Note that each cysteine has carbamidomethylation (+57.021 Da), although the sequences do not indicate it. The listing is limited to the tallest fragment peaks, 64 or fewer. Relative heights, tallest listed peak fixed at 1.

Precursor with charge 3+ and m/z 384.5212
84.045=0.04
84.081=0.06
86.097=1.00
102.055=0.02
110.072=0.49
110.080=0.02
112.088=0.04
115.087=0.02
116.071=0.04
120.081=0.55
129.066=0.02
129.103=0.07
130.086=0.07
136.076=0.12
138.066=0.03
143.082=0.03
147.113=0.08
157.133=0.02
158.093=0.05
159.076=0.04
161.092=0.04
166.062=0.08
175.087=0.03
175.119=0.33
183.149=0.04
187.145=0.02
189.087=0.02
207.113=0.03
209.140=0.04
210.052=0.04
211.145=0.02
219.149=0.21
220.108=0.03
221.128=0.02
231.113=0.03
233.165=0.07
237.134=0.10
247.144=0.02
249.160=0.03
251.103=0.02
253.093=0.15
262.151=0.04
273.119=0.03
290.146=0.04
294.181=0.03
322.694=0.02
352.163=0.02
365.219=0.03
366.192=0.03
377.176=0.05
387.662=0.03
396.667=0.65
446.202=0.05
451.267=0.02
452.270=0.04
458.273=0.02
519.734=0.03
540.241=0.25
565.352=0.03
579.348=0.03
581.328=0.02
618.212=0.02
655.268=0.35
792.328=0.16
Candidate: IFVHDYSDR
P(correct): 99%
Modifications: none
Calculated monoisotopic mass: 1150.5407 Da
Mass error: +0.9 ppm
Backbone bonds with an ion: 8 of 8
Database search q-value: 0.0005
Measured neutral mass: 1150.542 Da
Order not fixed by the main ion series: none
Peak annotations: 86.097 is immonium L/I, 110.072 is immonium H, 112.088 is immonium R-NH3, 120.081 is immonium F, 136.076 is immonium Y, 158.093 is y1-NH3, 175.119 is y1, 209.140 is VH-CO internal, 219.149 is FV-CO internal, 233.165 is a2, 237.134 is VH internal, 247.144 is FV internal, 251.103 is YS internal, 253.093 is HD internal, 273.119 is y2-NH3, 290.146 is y2, 352.163 is VHD internal, 377.176 is y3, 387.662 is y6-H2O²⁺, 396.667 is y6²⁺, 446.202 is y7²⁺, 519.734 is y8²⁺, 540.241 is y4, 655.268 is y5, 792.328 is y6

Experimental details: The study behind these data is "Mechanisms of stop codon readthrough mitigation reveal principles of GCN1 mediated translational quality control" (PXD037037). Organisms in this study: Caenorhabditis elegans and Homo sapiens. The enzyme used for digestion was trypsin. Instrument: Q Exactive HF, HCD.